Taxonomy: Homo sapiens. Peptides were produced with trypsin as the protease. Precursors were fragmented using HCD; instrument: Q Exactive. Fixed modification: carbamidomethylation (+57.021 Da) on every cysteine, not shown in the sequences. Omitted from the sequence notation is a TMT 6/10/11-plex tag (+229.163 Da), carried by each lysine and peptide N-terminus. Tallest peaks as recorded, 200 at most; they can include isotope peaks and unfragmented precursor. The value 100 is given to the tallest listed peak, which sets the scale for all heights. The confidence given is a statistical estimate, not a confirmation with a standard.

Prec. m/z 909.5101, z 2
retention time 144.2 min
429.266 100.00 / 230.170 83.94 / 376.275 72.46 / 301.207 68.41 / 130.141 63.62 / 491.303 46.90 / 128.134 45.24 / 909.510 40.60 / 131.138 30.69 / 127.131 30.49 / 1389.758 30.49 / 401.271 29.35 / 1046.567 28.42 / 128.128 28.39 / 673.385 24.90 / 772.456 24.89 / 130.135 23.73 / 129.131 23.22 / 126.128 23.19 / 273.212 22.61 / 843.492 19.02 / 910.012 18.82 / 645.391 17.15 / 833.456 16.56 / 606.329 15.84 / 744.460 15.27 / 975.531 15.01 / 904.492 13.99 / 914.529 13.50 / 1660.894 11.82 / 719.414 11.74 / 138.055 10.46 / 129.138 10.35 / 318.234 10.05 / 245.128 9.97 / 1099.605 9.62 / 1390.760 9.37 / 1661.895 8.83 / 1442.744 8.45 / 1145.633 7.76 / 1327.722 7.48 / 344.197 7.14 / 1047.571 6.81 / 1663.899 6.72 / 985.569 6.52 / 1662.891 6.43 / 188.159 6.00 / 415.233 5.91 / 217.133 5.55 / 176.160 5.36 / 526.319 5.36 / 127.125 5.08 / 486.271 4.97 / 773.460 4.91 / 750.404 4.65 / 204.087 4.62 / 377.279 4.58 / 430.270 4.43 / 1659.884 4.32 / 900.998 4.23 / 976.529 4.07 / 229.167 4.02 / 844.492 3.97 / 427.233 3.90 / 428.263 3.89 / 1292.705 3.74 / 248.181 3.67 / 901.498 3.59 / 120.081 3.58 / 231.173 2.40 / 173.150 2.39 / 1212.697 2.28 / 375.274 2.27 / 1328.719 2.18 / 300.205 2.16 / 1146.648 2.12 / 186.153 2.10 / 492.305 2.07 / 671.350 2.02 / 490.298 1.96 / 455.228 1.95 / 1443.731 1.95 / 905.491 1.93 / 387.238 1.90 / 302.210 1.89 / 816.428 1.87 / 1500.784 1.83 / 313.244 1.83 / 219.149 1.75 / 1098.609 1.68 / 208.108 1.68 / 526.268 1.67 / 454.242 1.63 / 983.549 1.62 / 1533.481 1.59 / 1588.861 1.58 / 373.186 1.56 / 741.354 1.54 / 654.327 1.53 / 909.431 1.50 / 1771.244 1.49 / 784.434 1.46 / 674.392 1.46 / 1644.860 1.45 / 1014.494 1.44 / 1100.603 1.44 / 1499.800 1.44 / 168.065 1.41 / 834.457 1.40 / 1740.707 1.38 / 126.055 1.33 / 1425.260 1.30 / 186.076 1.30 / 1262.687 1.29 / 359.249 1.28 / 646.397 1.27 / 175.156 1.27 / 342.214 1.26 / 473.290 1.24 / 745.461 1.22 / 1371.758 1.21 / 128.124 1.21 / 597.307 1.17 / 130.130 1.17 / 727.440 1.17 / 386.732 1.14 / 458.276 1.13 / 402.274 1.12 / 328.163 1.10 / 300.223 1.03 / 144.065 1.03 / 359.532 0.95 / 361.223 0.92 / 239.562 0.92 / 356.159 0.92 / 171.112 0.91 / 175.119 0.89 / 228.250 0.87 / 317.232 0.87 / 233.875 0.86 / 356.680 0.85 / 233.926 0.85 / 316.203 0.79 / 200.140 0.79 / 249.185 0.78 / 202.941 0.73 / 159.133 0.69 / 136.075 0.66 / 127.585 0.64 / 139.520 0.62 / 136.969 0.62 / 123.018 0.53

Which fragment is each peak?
[(120.081, "F immonium"), (126.128, "reporter ion"), (127.125, "reporter ion"), (127.131, "reporter ion"), (128.124, "reporter ion"), (128.128, "reporter ion"), (128.134, "reporter ion"), (129.131, "reporter ion"), (129.138, "reporter ion"), (130.130, "reporter ion"), (130.135, "reporter ion"), (130.141, "reporter ion"), (131.138, "reporter ion"), (171.112, "internal VA"), (217.133, "internal PF-CO"), (230.170, "intact tag"), (231.173, "intact tag isotope"), (245.128, "internal PF"), (273.212, "a1"), (301.207, "b1"), (302.210, "b1 isotope"), (328.163, "internal AAAN"), (344.197, "internal PFV"), (359.249, "y1-NH3"), (373.186, "internal QPF"), (376.275, "y1"), (377.279, "y1 isotope"), (401.271, "a2"), (402.274, "a2 isotope"), (415.233, "internal PFVA"), (429.266, "b2"), (430.270, "b2 isotope"), (473.290, "y2-H2O"), (486.271, "internal PFVAA"), (491.303, "y2"), (492.305, "y2 isotope"), (526.319, "b3"), (606.329, "y3"), (645.391, "a4"), (646.397, "a4 isotope"), (673.385, "b4"), (674.392, "b4 isotope"), (719.414, "y4"), (744.460, "a5"), (745.461, "a5 isotope"), (750.404, "y12-H2O++"), (772.456, "b5"), (773.460, "b5 isotope"), (816.428, "y5-NH3"), (833.456, "y5"), (834.457, "y5 isotope"), (843.492, "b6"), (844.492, "b6 isotope"), (900.998, "precursor-NH3++"), (901.498, "precursor-NH3++ isotope"), (904.492, "y6"), (905.491, "y6 isotope"), (909.510, "precursor++"), (910.012, "precursor++ isotope"), (914.529, "b7"), (975.531, "y7"), (976.529, "y7 isotope"), (985.569, "b8"), (1046.567, "y8"), (1047.571, "y8 isotope"), (1099.605, "b9"), (1100.603, "b9 isotope"), (1145.633, "y9"), (1212.697, "b10"), (1292.705, "y10"), (1327.722, "b11"), (1328.719, "b11 isotope"), (1371.758, "y11-H2O"), (1389.758, "y11"), (1390.760, "y11 isotope"), (1442.744, "b12"), (1499.800, "y12-H2O"), (1500.784, "y12-NH3")]

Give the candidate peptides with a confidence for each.
AQPFVAAANIDDK (secure, 99%)

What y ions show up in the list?
y1, y2, y3, y4, y5, y6, y7, y8, y9, y10 and y11.

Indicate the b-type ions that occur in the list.
b1, b2, b3, b4, b5, b6, b7, b8, b9, b10, b11 and b12.

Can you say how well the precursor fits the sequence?
Since the calculated m/z is 909.5117, the error works out to -1.8 ppm.

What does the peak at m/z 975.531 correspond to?
m/z 975.531: y7, the last 7 residues (AANIDDK), charge 1+.